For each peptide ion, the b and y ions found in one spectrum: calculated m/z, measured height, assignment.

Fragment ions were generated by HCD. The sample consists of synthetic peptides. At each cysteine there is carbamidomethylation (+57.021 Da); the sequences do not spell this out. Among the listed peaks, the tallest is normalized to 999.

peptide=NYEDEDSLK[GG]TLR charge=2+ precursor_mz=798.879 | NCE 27
175.119:160 y1
278.114:579 b2
288.203:130 y2
389.251:500 y3
407.156:350 b3
522.183:120 b4
538.291:30 y8(2+)
595.804:60 y9(2+)
631.389:360 y4
651.226:40 b5
660.326:210 y10(2+)
741.857:390 y11(2+)
744.473:170 y5
766.253:50 b6
831.505:420 y6
853.285:30 b7
946.532:500 y7
966.369:30 b8
1075.574:390 y8
1190.601:999 y9
1208.507:60 b9
1309.554:10 b10
1319.644:949 y10
1422.638:20 b11
1482.707:10 y11

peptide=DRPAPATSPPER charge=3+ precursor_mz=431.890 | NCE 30
175.119:170 y1
249.637:420 y4(2+)
269.143:190 b5(2+)
272.135:70 b2
293.153:40 y5(2+)
304.162:40 y2
304.661:10 b6(2+)
355.185:30 b7(2+)
401.214:559 y3
440.225:769 b4
498.267:999 y4
585.299:350 y5
608.315:420 b6
686.347:170 y6
709.363:110 b7
757.384:40 y7
796.395:80 b8

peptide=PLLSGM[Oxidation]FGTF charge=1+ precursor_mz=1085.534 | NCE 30
211.144:999 b2
267.134:90 y2
324.228:589 b3
411.260:410 b4
468.282:320 b5
471.224:230 y4
615.317:519 b6
675.281:120 y6
819.407:130 b8
875.397:140 y8
920.455:210 b9

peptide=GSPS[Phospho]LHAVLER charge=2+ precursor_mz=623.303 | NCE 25
145.061:20 b2
175.119:80 y1
304.162:40 y2
362.709:30 y6(2+)
417.246:120 y3
419.251:30 y7(2+)
516.314:90 y4
551.276:999 y9(2+)
587.351:240 y5
594.792:80 y10(2+)
659.255:40 b6
724.410:300 y6
730.292:20 b7
829.360:30 b8
837.494:50 y7
942.444:10 b9
1071.487:20 b10

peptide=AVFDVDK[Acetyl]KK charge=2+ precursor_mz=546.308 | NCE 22
147.113:30 y1
171.113:230 b2
275.208:20 y2
318.181:40 b3
330.208:10 y5(2+)
387.721:20 y6(2+)
433.208:70 b4
445.313:60 y3
461.256:999 y7(2+)
510.790:120 y8(2+)
532.277:30 b5
560.340:100 y4
647.304:30 b6
659.409:100 y5
774.436:140 y6
817.409:10 b7
921.504:320 y7
945.504:10 b8